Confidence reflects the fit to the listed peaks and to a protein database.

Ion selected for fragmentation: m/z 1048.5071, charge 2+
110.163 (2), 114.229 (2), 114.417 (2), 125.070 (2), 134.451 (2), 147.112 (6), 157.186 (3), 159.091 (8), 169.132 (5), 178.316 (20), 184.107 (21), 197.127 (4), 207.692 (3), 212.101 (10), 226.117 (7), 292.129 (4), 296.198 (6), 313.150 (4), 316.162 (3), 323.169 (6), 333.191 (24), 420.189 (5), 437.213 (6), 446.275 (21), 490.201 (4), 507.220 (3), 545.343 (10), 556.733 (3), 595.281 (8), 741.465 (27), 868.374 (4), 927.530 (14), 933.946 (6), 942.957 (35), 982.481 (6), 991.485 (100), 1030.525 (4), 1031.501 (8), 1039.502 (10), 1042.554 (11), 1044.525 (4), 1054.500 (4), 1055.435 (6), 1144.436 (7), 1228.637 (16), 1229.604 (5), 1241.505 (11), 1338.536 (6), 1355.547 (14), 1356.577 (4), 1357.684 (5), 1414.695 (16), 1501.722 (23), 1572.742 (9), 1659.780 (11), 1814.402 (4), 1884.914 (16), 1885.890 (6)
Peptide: NPPQSASGEWDGEPVVLWK (prob. 99%)
Modifications: none | Molecular formula: C95H138N24O30 | Monoisotopic mass: 2095.0011 Da | Bonds covered: 14 of 18 | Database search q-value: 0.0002 | Observed mass: 2095.000 Da
Explained peaks: 147.112 y1, 159.091 immonium W, 169.132 internal PV-CO, 184.107 a2, 197.127 internal PV, 212.101 b2, 226.117 internal PQ, 292.129 b3-NH3, 296.198 internal PVV, 313.150 internal PQS, 316.162 y2-NH3, 323.169 internal PPQ, 333.191 y2, 420.189 b4-NH3, 437.213 b4, 446.275 y3, 507.220 b5-NH3, 545.343 y4, 595.281 b6, 741.465 y6, 868.374 b9, 927.530 y8, 933.946 y17-H2O(2+), 942.957 y17(2+), 982.481 y18-H2O(2+), 991.485 y18(2+), 1039.502 p-H2O(2+), 1042.554 y9, 1228.637 y10, 1355.547 b13, 1357.684 y11, 1414.695 y12, 1501.722 y13, 1659.780 y15, 1884.914 y17

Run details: Species listed for the study: Yarrowia lipolytica and Rhodotorula toruloides. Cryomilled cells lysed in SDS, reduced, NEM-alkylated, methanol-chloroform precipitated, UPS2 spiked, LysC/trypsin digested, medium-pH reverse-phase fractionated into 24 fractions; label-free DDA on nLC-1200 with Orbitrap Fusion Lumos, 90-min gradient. Digested with trypsin. MS2 fragmentation method: HCD.